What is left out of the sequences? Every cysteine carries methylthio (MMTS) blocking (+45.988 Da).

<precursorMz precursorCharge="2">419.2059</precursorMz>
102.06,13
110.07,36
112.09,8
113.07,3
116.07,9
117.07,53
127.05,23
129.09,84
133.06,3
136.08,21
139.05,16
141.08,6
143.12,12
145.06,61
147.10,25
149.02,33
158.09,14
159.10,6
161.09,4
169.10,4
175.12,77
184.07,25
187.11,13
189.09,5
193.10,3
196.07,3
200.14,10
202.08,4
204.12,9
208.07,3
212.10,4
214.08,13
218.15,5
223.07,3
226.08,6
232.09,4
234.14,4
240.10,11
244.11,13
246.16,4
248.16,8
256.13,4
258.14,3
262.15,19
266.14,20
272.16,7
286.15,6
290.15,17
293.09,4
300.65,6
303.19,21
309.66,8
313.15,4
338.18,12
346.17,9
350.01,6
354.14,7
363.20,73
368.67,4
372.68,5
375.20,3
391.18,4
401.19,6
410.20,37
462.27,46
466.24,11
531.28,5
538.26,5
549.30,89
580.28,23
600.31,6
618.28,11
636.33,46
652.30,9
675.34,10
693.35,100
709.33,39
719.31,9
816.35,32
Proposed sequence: GSGSSVTSR
How sure: 0.99
Could also be: nothing close
Mods: none
Elemental formula: C31H56N12O15
Monoisotopic mass: 836.3988 Da
Backbone bonds with an ion: 7 of 8
Order not fixed by the main ion series: G1-S2
Labelled peaks: imm R-NH3 = 112.09; a2+ = 117.07; b2-H2O+ = 127.05; b2+ = 145.06; y1-NH3+ = 158.09; internal TS-CO = 161.09; y1+ = 175.12; b3-H2O+ = 184.07; internal TS = 189.09; b3+ = 202.08; internal SGS-H2O = 214.08; internal SGS = 232.09; y2+ = 262.15; y6-H2O++ = 309.66; y7-H2O++ = 338.18; y3-NH3+ = 346.17; y3+ = 363.20; prec-H2O++ = 410.20; y4+ = 462.27; y5+ = 549.30; y6+ = 636.33; y7-H2O+ = 675.34; y7+ = 693.35
Probable second peptide in the scan: KGNYAER/2 at m/z 419.21, with y3+ = 375.20; y4+ = 538.26; y5+ = 652.30; y6+ = 709.33

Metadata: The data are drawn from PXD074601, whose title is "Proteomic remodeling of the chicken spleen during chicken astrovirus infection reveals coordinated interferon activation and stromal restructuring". The sample analysed here came from Gallus gallus. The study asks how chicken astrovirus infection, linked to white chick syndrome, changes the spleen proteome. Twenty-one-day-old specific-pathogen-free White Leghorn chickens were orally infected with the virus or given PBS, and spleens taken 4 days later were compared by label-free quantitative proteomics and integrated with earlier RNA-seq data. Conditions of this sample: strain: specific-pathogen-free White Leghorn; material: spleen; time: 4 days post-infection. The protease used was trypsin. Data were collected on Q Exactive.